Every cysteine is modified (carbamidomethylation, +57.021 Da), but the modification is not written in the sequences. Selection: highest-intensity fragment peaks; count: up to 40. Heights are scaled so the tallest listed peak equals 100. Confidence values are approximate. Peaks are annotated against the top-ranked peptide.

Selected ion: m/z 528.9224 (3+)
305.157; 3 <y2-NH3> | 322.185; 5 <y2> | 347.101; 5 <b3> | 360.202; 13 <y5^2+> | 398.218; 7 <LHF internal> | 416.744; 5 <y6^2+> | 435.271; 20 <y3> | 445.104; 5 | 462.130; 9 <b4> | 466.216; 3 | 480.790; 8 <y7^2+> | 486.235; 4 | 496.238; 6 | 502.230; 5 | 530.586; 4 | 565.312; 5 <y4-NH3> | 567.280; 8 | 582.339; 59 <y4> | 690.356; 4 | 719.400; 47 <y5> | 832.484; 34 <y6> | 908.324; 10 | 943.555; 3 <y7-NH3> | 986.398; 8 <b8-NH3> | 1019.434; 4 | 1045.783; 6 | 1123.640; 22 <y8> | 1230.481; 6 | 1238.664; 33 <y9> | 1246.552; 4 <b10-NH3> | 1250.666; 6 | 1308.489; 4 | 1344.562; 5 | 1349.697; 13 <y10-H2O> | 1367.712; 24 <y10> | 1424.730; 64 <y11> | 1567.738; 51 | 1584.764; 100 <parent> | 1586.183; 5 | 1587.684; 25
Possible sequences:
1. CGEDYKLHFIFR	very high
PTMs: only the fixed ones | Precursor mass error: -6.4 ppm | Intensity explained: 75% | Backbone bonds with an ion: 10 of 11 | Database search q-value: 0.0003 | Precursor neutral mass: 1583.745 Da | Residues the ladder does not order: F11-R12

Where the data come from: The sample under study is from Homo sapiens. Sample details: strain: Caco-2; material: cells. Enzyme: trypsin. MS instrument: Q Exactive. Fragment peaks have been charge-reduced to 1+ wherever their charge could be determined.